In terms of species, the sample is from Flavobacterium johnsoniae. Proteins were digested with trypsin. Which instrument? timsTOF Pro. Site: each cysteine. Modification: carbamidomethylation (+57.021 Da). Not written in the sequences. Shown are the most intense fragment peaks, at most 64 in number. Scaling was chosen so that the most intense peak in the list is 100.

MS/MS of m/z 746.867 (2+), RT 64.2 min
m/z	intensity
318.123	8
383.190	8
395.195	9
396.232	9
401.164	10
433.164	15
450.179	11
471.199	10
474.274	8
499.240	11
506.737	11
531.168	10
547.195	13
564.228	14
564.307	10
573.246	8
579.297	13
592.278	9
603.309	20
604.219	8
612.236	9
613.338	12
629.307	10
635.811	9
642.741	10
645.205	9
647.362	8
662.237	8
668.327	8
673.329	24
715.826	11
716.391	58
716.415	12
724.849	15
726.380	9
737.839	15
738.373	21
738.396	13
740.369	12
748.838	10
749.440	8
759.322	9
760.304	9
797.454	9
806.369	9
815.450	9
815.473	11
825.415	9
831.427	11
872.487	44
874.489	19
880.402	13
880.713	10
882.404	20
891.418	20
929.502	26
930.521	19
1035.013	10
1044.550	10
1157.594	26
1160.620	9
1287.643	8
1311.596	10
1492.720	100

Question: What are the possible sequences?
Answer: {"MGFNNGGVLEAVER": "99%"}

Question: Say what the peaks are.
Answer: b3-H2O (318.123) | b4 (450.179) | y4 (474.274) | b5-NH3 (547.195) | b5 (564.228) | y11++ (579.297) | y5 (603.309) | b6-NH3 (604.219) | y6 (716.391) | b8-H2O (759.322) | b8-NH3 (760.304) | y7-H2O (797.454) | y7 (815.473) | y8 (872.487) | y9 (929.502) | y11 (1157.594) | y12-NH3 (1287.643) | precursor (1492.720)

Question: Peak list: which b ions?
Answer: b4 and b5.

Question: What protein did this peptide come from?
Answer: Dihydroorotate dehydrogenase (quinone) (pyrD, A5FHT2), residues 118 to 131.

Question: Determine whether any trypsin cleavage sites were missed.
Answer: No site was missed.